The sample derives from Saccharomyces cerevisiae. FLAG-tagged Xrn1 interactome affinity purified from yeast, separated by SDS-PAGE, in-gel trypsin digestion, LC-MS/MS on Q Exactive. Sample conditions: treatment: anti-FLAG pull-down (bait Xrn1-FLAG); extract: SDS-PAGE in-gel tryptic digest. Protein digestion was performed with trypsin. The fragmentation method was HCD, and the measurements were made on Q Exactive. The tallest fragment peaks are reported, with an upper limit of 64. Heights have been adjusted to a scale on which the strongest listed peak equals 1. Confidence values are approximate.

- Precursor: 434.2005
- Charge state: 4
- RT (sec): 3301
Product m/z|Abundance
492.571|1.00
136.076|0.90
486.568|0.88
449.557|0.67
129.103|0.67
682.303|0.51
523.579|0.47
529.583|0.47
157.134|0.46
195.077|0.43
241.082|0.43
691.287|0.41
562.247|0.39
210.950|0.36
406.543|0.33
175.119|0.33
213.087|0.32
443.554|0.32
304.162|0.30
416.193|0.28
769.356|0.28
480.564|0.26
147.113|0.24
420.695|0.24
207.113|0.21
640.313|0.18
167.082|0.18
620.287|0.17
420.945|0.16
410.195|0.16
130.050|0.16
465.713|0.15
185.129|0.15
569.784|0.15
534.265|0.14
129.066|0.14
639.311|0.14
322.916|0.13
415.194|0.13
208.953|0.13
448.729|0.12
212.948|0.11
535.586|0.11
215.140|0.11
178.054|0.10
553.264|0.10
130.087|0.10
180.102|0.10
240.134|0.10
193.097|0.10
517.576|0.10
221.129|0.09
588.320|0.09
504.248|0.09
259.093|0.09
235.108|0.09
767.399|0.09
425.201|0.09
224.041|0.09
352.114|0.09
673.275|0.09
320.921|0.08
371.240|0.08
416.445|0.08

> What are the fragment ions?
y1+ = 175.119, b2-H2O+ = 241.082, b2+ = 259.093, y2+ = 304.162, y9+++ = 406.543, y6++ = 410.195, y3-H2O+ = 415.194, y10+++ = 449.557, y7-H2O++ = 465.713, y11+++ = 492.571, y12+++ = 535.586, y4+ = 562.247, b5+ = 673.275, y5+ = 691.287

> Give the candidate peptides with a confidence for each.
1. EEEERLEKEEEER [99%]

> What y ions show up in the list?
y1, y2, y4, y5, y6, y9, y10, y11 and y12.

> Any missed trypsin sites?
2, namely after R5 and K8.

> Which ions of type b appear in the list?
b2 and b5.

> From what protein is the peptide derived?
Eukaryotic translation initiation factor 5B (FUN12, P39730), residues 192 to 204.